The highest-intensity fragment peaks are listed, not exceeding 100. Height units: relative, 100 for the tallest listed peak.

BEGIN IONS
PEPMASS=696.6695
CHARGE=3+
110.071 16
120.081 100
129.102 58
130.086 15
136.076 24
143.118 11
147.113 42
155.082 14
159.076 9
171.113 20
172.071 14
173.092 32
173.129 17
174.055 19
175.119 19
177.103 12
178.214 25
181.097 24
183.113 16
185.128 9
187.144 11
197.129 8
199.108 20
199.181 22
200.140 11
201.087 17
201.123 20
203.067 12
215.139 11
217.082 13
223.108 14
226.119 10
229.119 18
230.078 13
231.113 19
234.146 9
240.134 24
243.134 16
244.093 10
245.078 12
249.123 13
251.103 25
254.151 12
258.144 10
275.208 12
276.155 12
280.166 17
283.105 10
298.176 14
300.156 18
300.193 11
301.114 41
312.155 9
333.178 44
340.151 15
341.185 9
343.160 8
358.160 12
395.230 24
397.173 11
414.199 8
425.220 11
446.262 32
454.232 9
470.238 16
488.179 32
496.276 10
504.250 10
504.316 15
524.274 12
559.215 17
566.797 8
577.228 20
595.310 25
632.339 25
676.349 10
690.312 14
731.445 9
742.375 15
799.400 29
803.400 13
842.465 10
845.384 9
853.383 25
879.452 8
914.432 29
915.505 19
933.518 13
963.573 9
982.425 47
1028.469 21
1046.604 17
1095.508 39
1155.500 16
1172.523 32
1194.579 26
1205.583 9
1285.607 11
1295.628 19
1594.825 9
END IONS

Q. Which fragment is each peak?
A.
120.081: F immonium
129.102: y1-H2O+
130.086: y1-NH3+
147.113: y1+
240.134: int(IGS-H2O)
249.123: a2+
258.144: int(IGS)
300.156: int(DAI)
301.114: int(NDA)
395.230: y3+
414.199: int(NDAI)
488.179: b4-H2O+
524.274: y4+
559.215: b5-H2O+
577.228: b5+
595.310: y5+
690.312: b6+
742.375: y6+
799.400: y7+
803.400: b7+
914.432: y8+
1028.469: y9+
1155.500: y11-NH3+
1172.523: y11+
1285.607: y12+

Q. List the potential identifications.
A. {"EFNDAILIGSNN[+0.9840]GFAEFTK": "98%"}

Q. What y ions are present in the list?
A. y1, y3, y4, y5, y6, y7, y8, y9, y11 and y12.